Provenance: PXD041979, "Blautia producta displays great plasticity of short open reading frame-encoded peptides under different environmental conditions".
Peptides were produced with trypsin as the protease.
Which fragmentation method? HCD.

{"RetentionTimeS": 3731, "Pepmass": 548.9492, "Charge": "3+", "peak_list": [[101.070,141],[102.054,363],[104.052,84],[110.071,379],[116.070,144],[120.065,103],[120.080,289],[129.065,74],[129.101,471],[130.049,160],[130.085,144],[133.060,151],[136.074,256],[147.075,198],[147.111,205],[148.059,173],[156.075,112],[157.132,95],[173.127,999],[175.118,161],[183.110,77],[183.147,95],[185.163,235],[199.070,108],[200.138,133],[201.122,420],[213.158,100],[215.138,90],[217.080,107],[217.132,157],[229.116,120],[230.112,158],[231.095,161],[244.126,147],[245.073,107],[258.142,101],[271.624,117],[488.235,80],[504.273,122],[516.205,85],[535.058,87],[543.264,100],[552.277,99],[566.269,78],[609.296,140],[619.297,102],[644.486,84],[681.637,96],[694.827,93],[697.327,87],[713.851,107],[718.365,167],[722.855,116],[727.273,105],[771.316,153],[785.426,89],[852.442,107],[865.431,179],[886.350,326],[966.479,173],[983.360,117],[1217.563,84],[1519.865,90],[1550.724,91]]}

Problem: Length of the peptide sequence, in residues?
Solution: Its length is 14 residues.

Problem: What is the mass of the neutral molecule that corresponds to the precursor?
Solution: Computed: 1643.826 Da. Method: (m/z − 1.00728) × 3.

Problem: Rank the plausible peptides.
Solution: TVNINHTFVDESLR
Certainty: near certain, 99%
Could also be: none found

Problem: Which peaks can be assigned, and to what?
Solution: 102.05: immonium E, 110.07: immonium H, 120.08: immonium F, 173.13: a2, 175.12: y1, 183.11: b2-H2O, 201.12: b2, 244.13: y4-NH3²⁺, 504.27: y4, 543.26: prec-NH3³⁺, 552.28: y9²⁺, 609.30: y10²⁺, 619.30: y5, 713.85: y12-H2O²⁺, 718.37: y6, 722.86: y12²⁺, 865.43: y7, 966.48: y8, 1217.56: y10

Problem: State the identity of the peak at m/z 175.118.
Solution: Ion: y1. m/z: 175.118. Corresponds to the last residue (R), charge 1+.